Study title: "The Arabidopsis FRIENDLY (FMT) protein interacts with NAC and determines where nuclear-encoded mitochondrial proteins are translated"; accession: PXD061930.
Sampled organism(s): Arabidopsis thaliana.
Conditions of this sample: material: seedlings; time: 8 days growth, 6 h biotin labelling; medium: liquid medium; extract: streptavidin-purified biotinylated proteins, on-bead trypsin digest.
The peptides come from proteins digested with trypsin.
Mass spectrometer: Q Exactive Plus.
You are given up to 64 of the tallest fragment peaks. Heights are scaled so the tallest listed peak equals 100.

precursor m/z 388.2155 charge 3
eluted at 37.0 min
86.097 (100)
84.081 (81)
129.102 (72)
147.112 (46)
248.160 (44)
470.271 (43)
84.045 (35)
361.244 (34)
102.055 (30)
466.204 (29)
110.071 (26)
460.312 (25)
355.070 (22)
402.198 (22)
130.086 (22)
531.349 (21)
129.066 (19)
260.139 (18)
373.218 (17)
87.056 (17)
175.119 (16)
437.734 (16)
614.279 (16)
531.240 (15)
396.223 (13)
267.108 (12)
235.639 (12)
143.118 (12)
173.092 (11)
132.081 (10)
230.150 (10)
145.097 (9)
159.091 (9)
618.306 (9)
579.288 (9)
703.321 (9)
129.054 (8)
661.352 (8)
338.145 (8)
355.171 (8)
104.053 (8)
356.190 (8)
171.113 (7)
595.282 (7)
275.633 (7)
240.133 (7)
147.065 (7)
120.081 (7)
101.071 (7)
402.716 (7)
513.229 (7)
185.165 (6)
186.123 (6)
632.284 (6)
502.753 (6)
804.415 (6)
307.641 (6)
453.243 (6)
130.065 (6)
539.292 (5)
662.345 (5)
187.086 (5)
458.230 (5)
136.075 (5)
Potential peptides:
1. KSADETAVLTK, secure
Formula: C49H87N13O19 | Theoretical neutral mass: 1161.6241 Da | Intensity explained: 55% | Cleavages seen: 7 of 10 | Order not shown by the fragments: K1-D4
Identified fragments:
84.045: imm(E-H2O)
84.081: imm(K-NH3)
86.097: imm(L/I)
102.055: imm(E)
129.102: y1-H2O
130.086: y1-NH3
147.112: y1
230.150: y2-H2O
248.160: y2
307.641: b6-H2O²⁺
361.244: y3
402.198: b4
460.312: y4
513.229: b5-H2O
531.240: b5
531.349: y5
614.279: b6-H2O
632.284: b6
703.321: b7
Likely also present: HEAQLNPPTR/3 at m/z 388.20, with y1 175.119, b2 267.108, b3 338.145, y3 373.218, b4 466.204, y4 470.271, b5 579.288